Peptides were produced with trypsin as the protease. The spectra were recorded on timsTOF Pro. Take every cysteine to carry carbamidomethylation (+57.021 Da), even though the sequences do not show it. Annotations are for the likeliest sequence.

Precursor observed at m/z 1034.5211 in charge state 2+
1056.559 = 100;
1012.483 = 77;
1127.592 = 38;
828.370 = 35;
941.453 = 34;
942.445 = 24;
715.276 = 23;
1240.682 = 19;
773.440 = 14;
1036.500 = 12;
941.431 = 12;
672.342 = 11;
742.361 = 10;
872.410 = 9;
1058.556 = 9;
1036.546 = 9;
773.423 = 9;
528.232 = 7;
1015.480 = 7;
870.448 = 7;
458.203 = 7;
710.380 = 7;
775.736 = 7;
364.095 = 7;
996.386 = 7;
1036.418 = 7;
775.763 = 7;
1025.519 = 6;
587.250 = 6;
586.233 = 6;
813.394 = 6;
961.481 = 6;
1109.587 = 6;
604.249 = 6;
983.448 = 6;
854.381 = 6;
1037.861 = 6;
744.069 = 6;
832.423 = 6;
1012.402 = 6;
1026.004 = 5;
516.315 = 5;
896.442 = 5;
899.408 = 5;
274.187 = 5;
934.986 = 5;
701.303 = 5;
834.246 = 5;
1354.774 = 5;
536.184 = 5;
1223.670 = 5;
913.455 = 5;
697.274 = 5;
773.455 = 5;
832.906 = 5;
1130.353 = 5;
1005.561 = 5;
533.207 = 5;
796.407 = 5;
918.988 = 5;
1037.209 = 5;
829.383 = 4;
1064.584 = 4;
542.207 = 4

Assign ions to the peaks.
{"274.187": "y2", "516.315": "y4", "773.455": "y7", "1056.559": "y10", "1127.592": "y11", "1240.682": "y12", "870.448": "y16²⁺", "934.986": "y17²⁺", "586.233": "b5", "715.276": "b6", "828.370": "b7", "941.453": "b8", "1012.483": "b9", "1109.587": "y11-H2O", "1223.670": "y12-NH3", "697.274": "b6-H2O", "913.455": "a8", "1025.519": "parent-H2O²⁺", "1026.004": "parent-NH3²⁺"}

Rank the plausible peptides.
AQEQEELLAPADGTVELVR
Confidence in the match: almost certain, 99%